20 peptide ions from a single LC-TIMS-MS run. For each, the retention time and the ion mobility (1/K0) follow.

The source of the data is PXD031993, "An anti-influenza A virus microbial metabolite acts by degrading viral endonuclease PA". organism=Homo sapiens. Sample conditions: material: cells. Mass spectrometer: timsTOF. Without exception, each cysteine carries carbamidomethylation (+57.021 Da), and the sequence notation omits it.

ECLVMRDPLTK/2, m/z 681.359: 35.9 min, 1/K0 1.000
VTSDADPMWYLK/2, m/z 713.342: 56.4 min, 1/K0 0.995
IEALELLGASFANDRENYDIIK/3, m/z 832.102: 79.9 min, 1/K0 0.969
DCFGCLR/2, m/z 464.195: 30.4 min, 1/K0 0.829
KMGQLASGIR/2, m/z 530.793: 14.7 min, 1/K0 0.884
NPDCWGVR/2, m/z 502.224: 21.3 min, 1/K0 0.849
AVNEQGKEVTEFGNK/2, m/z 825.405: 14.3 min, 1/K0 1.083
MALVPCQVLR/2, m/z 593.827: 52.7 min, 1/K0 0.910
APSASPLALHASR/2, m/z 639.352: 21.4 min, 1/K0 0.988
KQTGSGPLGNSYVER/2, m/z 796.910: 17.3 min, 1/K0 1.047
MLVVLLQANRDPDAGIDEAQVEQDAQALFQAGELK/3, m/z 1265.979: 85.3 min, 1/K0 1.177
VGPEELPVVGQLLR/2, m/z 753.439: 79.4 min, 1/K0 1.012
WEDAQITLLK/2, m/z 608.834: 54.2 min, 1/K0 0.935
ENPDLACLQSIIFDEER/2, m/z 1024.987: 81.3 min, 1/K0 1.187
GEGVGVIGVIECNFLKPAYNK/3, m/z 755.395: 79.0 min, 1/K0 0.957
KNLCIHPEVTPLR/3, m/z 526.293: 26.9 min, 1/K0 0.907
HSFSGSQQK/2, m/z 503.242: 3.8 min, 1/K0 0.834
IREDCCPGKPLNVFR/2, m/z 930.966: 27.9 min, 1/K0 1.145
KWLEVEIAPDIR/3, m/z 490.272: 56.4 min, 1/K0 0.794
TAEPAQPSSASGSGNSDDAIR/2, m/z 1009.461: 13.3 min, 1/K0 1.151